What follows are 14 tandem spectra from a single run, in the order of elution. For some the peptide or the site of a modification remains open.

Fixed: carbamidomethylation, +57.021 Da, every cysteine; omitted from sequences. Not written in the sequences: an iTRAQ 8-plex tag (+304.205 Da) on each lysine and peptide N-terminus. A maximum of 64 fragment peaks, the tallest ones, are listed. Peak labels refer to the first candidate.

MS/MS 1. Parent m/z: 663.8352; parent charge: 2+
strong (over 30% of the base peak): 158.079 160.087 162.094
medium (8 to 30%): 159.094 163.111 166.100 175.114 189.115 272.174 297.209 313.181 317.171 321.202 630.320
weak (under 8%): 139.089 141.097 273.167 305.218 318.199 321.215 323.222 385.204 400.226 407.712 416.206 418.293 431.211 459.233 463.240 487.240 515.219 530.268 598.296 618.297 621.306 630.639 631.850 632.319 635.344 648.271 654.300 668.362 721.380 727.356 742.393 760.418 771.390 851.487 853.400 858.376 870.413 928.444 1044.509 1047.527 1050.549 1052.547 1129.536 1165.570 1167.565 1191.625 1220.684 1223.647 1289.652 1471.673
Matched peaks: none made
Plausible peptides: no reliable match

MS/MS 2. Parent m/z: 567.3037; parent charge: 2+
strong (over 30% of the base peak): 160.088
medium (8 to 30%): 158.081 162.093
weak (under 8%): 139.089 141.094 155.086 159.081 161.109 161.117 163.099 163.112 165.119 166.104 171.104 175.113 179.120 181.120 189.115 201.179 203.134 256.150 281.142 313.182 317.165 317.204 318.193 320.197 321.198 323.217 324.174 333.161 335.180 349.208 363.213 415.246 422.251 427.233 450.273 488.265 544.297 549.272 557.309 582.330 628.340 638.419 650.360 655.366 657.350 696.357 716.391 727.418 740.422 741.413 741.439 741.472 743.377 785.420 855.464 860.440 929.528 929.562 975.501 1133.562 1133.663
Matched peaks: none made
Plausible peptides: no peptide assigned

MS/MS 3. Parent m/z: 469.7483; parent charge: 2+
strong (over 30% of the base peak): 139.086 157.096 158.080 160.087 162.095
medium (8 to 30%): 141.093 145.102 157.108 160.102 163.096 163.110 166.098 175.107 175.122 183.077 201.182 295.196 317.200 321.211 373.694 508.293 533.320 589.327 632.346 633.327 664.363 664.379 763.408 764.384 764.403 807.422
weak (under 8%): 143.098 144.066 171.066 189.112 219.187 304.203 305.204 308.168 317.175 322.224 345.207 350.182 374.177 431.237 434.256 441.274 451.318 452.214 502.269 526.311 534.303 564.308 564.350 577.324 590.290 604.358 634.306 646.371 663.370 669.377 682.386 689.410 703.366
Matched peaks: none made
Plausible peptides: not identified

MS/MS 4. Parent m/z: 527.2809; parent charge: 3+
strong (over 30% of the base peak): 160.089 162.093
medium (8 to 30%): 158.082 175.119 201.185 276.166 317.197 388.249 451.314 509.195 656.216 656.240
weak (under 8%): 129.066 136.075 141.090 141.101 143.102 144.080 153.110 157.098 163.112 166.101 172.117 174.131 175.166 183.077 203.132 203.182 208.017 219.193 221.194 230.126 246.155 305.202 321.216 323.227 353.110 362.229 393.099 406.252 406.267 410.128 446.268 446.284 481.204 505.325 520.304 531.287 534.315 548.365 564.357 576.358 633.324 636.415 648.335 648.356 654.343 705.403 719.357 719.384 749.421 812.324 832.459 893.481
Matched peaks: {"175.119": "y1", "276.166": "y2", "406.267": "b1", "505.325": "b2", "548.365": "a3", "576.358": "b3", "633.324": "y5", "705.403": "b4"}
Plausible peptides: {"TVAEQNLEDTR": 0.60}

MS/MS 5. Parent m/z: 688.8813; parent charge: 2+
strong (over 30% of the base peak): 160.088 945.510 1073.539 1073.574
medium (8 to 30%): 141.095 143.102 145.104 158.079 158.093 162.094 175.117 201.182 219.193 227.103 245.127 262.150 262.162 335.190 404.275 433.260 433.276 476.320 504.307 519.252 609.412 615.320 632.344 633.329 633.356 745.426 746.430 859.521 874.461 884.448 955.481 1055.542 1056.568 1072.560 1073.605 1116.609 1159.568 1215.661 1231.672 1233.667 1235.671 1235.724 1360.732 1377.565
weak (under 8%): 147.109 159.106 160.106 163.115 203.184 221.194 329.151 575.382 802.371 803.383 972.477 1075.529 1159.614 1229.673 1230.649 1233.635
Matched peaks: none made
Plausible peptides: unknown

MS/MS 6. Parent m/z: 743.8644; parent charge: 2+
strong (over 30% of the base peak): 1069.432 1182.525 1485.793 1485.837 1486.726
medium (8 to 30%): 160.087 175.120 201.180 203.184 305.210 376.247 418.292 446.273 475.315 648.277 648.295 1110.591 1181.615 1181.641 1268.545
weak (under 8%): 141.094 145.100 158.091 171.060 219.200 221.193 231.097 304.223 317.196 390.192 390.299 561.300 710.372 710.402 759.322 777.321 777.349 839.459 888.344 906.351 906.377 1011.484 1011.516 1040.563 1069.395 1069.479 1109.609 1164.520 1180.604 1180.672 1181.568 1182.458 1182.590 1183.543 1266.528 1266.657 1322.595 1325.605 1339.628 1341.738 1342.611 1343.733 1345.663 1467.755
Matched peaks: none made
Plausible peptides: none found

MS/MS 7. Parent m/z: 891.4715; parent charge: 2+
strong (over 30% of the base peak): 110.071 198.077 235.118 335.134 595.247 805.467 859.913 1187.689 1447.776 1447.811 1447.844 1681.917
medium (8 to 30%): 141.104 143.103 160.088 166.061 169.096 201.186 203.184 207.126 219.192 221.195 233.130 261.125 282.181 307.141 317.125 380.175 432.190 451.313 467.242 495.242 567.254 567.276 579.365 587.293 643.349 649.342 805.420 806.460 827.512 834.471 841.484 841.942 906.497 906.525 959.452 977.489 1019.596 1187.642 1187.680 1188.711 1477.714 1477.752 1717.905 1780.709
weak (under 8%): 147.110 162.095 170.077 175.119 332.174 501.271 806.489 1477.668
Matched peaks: none made
Plausible peptides: unidentified

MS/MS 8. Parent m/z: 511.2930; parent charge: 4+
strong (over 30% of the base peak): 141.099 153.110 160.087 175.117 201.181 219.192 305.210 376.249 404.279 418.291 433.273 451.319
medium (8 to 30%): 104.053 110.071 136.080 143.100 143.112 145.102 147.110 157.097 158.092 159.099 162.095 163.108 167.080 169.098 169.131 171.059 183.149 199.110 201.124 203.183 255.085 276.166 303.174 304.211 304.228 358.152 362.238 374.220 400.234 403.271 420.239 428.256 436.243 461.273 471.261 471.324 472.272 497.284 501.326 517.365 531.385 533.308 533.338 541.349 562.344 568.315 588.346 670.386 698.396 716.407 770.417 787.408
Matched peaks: none made
Plausible peptides: no reliable match

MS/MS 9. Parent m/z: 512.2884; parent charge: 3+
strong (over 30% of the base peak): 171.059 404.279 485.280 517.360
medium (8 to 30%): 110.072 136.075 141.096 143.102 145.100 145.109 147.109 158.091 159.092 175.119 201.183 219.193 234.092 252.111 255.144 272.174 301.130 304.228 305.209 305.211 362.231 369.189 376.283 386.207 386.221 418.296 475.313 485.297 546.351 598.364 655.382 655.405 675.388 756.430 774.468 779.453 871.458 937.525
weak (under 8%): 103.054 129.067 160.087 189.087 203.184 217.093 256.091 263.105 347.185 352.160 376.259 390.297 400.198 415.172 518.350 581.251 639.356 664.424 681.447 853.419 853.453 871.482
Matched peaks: none made
Plausible peptides: no reliable match

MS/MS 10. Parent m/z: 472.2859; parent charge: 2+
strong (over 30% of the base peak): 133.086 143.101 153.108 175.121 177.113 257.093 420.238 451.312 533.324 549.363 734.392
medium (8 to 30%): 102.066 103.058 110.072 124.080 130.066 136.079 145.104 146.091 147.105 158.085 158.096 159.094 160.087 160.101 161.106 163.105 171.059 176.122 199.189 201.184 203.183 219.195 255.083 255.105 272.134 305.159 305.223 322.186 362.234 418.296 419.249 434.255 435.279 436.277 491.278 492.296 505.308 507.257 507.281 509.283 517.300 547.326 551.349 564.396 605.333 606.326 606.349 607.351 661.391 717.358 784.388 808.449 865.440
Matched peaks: none made
Plausible peptides: no peptide assigned

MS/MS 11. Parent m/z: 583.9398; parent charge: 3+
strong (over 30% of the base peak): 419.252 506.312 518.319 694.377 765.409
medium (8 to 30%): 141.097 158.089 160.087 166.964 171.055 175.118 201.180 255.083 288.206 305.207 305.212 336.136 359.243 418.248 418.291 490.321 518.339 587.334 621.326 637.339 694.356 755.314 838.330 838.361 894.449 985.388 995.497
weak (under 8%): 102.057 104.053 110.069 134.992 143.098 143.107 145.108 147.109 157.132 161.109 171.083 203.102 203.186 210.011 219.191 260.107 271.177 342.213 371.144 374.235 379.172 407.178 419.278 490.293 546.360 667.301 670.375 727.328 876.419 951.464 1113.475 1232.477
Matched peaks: none made
Plausible peptides: no reliable match

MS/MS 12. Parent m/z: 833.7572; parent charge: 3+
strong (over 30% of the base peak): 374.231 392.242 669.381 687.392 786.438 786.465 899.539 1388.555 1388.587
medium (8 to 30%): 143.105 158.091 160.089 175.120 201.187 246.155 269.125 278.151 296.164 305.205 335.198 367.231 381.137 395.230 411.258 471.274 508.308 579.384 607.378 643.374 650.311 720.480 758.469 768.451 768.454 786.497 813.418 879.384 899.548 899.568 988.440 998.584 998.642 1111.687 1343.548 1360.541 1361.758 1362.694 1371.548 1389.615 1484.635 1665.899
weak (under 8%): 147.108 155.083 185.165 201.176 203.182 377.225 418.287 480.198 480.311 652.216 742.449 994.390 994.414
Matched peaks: none made
Plausible peptides: not identified

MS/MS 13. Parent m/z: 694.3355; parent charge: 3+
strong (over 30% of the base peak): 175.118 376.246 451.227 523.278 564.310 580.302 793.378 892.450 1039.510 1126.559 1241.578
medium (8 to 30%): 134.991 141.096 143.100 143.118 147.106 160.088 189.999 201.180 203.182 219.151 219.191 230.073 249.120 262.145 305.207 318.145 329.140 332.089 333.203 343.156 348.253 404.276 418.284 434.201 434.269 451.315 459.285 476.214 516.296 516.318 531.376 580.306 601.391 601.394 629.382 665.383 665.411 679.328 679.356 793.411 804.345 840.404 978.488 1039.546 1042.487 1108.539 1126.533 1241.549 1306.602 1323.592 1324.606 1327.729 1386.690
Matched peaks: none made
Plausible peptides: not identified

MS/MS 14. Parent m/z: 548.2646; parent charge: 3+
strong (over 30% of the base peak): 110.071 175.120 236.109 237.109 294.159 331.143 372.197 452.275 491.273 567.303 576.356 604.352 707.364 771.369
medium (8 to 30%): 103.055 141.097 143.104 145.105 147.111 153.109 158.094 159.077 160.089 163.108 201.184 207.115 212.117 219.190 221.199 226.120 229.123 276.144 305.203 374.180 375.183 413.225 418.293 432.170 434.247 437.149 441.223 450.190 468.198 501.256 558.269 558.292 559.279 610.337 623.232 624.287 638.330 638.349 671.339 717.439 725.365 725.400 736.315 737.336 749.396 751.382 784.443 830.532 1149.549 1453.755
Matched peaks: none made
Plausible peptides: no confident match

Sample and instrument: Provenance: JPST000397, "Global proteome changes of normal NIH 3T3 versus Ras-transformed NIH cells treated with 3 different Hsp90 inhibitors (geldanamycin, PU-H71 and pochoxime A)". The sample is from Mus musculus. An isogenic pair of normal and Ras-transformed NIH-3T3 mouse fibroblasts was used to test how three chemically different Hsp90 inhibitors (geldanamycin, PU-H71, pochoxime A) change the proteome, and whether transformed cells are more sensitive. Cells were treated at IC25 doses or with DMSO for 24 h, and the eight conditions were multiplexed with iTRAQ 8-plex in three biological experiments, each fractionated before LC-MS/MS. Sample details: material: cultured fibroblast cells; time: 24 h treatment; medium: DMEM with 10% fetal bovine serum; mixed in run: normal NIH-3T3 and Ras-transformed NIH-3T3 cells treated with vehicle (DMSO), geldanamycin, PU-H71 or pochoxime A. Protease used: trypsin. Acquisition was done on TripleTOF 5600.